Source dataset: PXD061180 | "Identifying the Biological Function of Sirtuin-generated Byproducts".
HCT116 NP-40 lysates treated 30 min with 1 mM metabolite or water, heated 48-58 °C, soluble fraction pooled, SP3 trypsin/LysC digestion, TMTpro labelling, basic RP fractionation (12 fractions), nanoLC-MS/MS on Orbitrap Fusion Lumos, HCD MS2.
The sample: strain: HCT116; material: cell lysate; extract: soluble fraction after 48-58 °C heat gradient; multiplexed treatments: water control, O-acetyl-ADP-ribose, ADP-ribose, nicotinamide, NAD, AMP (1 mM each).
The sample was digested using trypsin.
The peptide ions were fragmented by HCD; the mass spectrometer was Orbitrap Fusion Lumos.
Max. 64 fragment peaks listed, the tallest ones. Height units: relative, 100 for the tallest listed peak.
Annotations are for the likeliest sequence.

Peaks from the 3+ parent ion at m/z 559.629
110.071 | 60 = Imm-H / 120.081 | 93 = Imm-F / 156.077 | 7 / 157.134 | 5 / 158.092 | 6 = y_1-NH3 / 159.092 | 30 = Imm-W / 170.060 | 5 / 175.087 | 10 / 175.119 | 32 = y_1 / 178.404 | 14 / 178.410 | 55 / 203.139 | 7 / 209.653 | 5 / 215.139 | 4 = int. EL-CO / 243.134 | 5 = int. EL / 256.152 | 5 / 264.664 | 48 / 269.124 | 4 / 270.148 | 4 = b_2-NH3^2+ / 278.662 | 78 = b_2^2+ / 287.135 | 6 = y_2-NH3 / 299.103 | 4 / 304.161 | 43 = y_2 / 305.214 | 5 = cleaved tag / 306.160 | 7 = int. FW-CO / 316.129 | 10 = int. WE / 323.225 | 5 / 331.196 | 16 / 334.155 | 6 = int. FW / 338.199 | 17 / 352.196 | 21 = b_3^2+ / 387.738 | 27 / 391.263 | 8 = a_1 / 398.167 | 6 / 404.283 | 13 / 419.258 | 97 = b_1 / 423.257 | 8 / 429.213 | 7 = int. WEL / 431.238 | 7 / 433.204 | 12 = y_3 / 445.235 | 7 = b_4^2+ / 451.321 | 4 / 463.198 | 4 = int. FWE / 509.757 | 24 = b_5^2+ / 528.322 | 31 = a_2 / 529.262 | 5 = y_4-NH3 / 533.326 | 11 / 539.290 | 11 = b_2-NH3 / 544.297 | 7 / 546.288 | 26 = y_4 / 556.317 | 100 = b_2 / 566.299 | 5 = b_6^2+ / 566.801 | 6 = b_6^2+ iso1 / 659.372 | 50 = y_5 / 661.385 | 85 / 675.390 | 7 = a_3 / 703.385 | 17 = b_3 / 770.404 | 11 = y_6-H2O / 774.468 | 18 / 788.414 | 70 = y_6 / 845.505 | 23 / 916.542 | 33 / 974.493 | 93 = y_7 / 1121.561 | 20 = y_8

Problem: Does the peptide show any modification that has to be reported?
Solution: Yes, the peptide has a TMTpro tag on the N-terminus.

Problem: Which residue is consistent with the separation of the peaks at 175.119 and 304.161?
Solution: The gap amounts to 129.042; the matching residue is glutamate (E) at residue mass 129.043.

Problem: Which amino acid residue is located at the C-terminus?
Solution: Arginine, written R.

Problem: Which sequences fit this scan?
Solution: (tmtpro)-NHFWELIEER
Chance of being right: 0.99

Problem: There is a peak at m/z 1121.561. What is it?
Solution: The identity of the m/z 1121.561 peak is y_8: the last 8 residues (FWELIEER), charge 1+.